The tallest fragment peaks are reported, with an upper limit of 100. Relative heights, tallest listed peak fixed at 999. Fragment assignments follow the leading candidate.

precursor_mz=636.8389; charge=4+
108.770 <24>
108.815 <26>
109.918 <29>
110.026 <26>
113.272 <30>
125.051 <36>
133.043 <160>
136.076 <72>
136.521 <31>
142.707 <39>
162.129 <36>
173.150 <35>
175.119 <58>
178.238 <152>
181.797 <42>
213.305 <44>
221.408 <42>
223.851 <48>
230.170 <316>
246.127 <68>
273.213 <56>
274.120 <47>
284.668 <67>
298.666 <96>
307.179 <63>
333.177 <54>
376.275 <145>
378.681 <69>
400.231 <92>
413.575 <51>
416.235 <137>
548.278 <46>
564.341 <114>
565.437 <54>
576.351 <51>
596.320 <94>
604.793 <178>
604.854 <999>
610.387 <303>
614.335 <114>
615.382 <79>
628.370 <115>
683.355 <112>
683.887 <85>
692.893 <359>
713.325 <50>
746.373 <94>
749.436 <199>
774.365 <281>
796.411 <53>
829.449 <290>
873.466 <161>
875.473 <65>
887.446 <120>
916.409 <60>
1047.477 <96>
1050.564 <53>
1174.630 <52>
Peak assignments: 376.28 (y1) | 610.39 (y3) | 564.34 (y5(2+)) | 628.37 (y6(2+)) | 692.89 (y7(2+)) | 749.44 (y8(2+)) | 829.45 (y9(2+)) | 416.24 (b2) | 614.34 (b4) | 774.37 (b5) | 887.45 (b6) | 1047.48 (b7) | 683.89 (y7-18(2+)) | 596.32 (b4-18) | 746.37 (a5) | 133.04 (imm C(cam)) | 230.17 (cleaved tag)
Call: (+229.16)-GEPTC(+57.02)LC(+57.02)IEQC(+57.02)K(+229.16)PHK(+229.16) [99%]
PTMs: a TMT 6/10/11-plex tag on the N-terminus, carbamidomethylation on C5, carbamidomethylation on C7, carbamidomethylation on C11, a TMT 6/10/11-plex tag on K12 and a TMT 6/10/11-plex tag on K15
Elemental formula: C100[13C]12H185N26[15N]3O31S3
Theoretical neutral mass: 2543.3267 Da
Precursor mass error: -0.1 ppm
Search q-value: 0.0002
Protein: Follistatin-related protein 1 (FSTL1, A0ABI7YG24)
Residues: 47-61
Neutral mass: 2543.326 Da

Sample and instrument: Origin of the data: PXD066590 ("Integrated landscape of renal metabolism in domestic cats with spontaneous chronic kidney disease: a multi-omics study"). organism=Felis catus. The sample: material: kidney medulla. The enzyme used for digestion was trypsin. Which instrument? Orbitrap Fusion Lumos.